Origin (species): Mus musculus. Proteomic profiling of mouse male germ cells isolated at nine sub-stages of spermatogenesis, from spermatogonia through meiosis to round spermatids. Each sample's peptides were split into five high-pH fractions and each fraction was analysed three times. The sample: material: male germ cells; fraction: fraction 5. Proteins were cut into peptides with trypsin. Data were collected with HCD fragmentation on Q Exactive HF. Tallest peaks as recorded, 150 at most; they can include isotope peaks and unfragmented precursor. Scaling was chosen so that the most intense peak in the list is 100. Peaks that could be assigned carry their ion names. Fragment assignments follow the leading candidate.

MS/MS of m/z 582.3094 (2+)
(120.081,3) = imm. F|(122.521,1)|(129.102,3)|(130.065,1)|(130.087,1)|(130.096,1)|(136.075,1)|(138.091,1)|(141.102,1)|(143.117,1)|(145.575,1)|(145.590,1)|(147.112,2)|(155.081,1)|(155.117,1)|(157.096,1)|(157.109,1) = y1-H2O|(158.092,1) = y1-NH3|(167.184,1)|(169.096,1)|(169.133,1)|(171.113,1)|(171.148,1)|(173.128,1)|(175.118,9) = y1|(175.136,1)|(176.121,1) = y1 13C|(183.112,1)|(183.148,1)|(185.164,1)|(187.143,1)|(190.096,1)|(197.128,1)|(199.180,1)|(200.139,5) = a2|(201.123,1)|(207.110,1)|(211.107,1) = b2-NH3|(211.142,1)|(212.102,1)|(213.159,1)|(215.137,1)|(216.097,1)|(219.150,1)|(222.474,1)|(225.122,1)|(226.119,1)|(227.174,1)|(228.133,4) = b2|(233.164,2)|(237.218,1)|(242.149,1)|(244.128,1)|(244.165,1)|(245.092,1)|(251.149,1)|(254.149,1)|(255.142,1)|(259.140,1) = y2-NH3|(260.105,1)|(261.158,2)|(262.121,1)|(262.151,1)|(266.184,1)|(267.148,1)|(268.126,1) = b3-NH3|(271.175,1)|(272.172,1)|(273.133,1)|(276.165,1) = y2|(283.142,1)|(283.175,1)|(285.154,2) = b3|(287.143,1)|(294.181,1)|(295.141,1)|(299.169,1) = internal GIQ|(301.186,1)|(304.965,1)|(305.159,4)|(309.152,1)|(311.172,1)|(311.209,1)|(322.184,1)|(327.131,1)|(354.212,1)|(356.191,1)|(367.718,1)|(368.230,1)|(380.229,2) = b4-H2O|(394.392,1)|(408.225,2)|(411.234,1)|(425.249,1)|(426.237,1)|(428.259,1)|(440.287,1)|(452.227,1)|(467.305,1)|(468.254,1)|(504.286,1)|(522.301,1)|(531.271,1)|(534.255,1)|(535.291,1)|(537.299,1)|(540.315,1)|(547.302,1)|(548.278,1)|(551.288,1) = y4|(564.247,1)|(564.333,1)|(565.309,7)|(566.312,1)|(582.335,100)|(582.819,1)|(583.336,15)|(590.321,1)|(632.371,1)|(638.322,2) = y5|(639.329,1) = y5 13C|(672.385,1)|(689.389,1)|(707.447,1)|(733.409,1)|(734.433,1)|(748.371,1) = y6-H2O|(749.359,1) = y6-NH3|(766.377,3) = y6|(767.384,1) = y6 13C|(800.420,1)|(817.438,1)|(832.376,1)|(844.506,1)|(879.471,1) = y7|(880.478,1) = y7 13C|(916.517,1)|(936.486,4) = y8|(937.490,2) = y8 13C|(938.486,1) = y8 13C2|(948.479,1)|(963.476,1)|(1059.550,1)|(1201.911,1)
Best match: NLGIQSQFTR
Probability correct: 99%
Modifications: none; Elemental formula: C50H82N16O16; Calculated monoisotopic mass: 1162.6095 Da; Precursor mass error: -4.5 ppm; Intensity explained: 19%; Cleavages seen: 7 of 9; From protein: Nucleoprotein TPR (Tpr, F6ZDS4); Location: 180-189; Measured neutral mass: 1162.604 Da; Residues whose order the peaks leave open: N1-L2, Q7-F8